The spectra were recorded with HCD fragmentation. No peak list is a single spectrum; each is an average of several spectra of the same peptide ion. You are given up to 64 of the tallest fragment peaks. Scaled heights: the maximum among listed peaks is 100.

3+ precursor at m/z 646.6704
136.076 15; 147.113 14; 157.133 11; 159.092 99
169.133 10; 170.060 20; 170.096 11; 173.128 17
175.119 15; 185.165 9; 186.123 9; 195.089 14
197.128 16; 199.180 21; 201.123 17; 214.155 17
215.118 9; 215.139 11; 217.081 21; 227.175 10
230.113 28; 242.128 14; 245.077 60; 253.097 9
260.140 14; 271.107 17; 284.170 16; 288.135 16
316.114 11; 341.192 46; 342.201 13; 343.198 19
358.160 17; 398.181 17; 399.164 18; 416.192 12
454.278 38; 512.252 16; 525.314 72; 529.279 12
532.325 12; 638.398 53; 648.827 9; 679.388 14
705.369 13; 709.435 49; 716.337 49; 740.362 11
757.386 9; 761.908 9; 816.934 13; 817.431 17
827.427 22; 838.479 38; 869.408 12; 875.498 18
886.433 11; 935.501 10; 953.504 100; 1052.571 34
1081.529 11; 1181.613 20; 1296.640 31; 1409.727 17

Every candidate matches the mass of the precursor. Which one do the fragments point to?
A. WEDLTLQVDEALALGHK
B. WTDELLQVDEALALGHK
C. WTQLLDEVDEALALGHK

Option C, WTQLLDEVDEALALGHK. Matching b and y ions: 11 for A, 12 for B and 21 for C.

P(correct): 99%
Peak labels: y1 at 147.113, imm(W) at 159.092, internal-GH at 195.089, internal-LL-CO at 199.180, internal-DE-CO at 217.081, internal-LL at 227.175, internal-TQ at 230.113, internal-DE at 245.077, a2 at 260.140, y2 at 284.170, b2 at 288.135, internal-DEA at 316.114, y3 at 341.192, internal-LLD at 342.201, internal-TQL at 343.198, internal-LDE at 358.160, b3-H2O at 398.181, b3-NH3 at 399.164, b3 at 416.192, y4 at 454.278, b4-NH3 at 512.252, y5 at 525.314, b4 at 529.279, y6 at 638.398, y12^2 at 648.827, y13^2 at 705.369, y7 at 709.435, b6-NH3 at 740.362, b6 at 757.386, y14^2 at 761.908, y15-H2O^2 at 816.934, y15-NH3^2 at 817.431, y8 at 838.479, b7-NH3 at 869.408, b7 at 886.433, y9-H2O at 935.501, y9 at 953.504, y10 at 1052.571, y11 at 1181.613, y12 at 1296.640, y13 at 1409.727